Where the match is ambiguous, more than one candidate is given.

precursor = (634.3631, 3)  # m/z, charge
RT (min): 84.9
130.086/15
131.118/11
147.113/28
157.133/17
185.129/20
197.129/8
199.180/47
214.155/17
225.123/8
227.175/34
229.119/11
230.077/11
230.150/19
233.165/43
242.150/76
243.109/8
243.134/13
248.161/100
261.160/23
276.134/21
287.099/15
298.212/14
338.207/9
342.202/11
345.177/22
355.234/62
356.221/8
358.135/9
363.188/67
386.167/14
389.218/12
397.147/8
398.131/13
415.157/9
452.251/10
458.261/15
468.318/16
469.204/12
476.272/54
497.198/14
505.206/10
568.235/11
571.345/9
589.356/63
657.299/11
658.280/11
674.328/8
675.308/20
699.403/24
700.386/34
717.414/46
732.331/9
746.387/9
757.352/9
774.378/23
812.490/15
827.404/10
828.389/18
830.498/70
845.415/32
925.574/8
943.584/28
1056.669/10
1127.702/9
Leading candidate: IFQNN(deam)GVALLLQLLDTK
Reliability: 70%
Other candidates: IFQN(deam)NGVALLLQLLDTK - 25%
Protein's organism: Homo sapiens
Precursor neutral mass: 1900.067 Da
Explained peaks, taking the likeliest candidate:
ion	m/z
y_1	147.113
y_2	248.161
y_3	363.188
y_4	476.272
y_5	589.356
y_6	717.414
y_7	830.498
y_8	943.584
y_9	1056.669
y_10	1127.702
b_2	261.160
b_3	389.218
b_6	675.308
b_7	774.378
b_8	845.415
y_1-NH3	130.086
y_2-H2O	230.150
y_3-H2O	345.177
y_4-H2O	458.261
y_5-H2O	571.345
y_6-H2O	699.403
y_6-NH3	700.386
y_7-H2O	812.490
y_8-H2O	925.574
b_6-H2O	657.299
b_6-NH3	658.280
b_7-NH3	757.352
b_8-H2O	827.404
b_8-NH3	828.389
a_2	233.165
a_7	746.387
int. AL-CO	157.133
int. AL	185.129
int. LL-CO	199.180
int. LQ-CO	214.155
int. LL	227.175
int. LD	229.119
int. NN(deam)	230.077
int. LQ	242.150
int. QN	243.109
int. FQ	276.134
int. NN(deam)G	287.099
int. ALL	298.212
int. LLD	342.202
int. LLQ	355.234
int. QNN(deam)	358.135
int. NN(deam)GV	386.167
int. QNN(deam)G	415.157
int. LLLQ	468.318
int. FQNN(deam)	505.206

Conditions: The specimen is from Homo sapiens. Sample conditions: clinical group: histologically normal; time: fetal; material: heart; extract: SDS-PAGE gel protein fractionation; method: gel fractionation, LTQ Orbitrap Velos; fraction: 10. Protease used: trypsin. Fragmentation mode: HCD.